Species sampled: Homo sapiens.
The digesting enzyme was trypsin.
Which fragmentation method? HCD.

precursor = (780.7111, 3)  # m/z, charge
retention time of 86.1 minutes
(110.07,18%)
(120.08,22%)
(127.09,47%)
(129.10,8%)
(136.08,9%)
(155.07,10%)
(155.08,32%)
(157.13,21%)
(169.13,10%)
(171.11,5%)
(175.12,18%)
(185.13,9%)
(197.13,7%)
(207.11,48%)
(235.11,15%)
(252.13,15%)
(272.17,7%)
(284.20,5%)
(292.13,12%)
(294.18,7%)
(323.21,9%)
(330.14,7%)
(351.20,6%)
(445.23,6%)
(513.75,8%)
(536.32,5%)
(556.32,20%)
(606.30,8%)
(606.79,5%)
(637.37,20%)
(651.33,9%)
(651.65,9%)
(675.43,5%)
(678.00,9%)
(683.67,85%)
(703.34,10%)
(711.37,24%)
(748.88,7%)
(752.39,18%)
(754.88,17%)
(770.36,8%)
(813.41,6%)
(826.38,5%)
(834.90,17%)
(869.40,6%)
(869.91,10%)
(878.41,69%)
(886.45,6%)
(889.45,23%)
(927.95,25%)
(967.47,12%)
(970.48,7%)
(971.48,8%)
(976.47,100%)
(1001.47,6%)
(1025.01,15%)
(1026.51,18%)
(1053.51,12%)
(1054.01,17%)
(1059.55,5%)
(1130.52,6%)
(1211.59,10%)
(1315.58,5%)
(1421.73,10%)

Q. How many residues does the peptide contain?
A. Peptide length = 21 residues.

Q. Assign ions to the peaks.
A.
175.12 → y1 +R
536.32 → y4 +TLF
637.37 → y5 +T
752.39 → y6 +D
889.45 → y7 +H
445.23 → y7^2+
1026.51 → y8 +H
513.75 → y8^2+
1211.59 → y10 +GQ
606.30 → y10^2+
1421.73 → y12 +PL
711.37 → y12^2+
754.88 → y13^2+ +S
834.90 → y14^2+ +C[Carbamidomethyl]
878.41 → y15^2+ +S
927.95 → y16^2+ +V
976.47 → y17^2+ +P
1025.01 → y18^2+ +P
683.67 → y18^3+
1053.51 → y19^2+ +G
235.11 → b2 +SF
292.13 → b3 +G
826.38 → y14-17^2+
869.40 → y15-18^2+
869.91 → y15-17^2+
967.47 → y17-18^2+
207.11 → a2
127.09 → int(GP-28)
155.08 → int(GP)
169.13 → int(PV-28)
171.11 → int(LG)
197.13 → int(PV)
252.13 → int(GPP)
294.18 → int(PPV)
351.20 → int(GPPV)
110.07 → imm(H)
120.08 → imm(F)
1054.01 → y19^2+ M+1

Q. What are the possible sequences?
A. SFGPPVSC[Carbamidomethyl]SPLGQHHDTTLFR
Estimated probability: 99%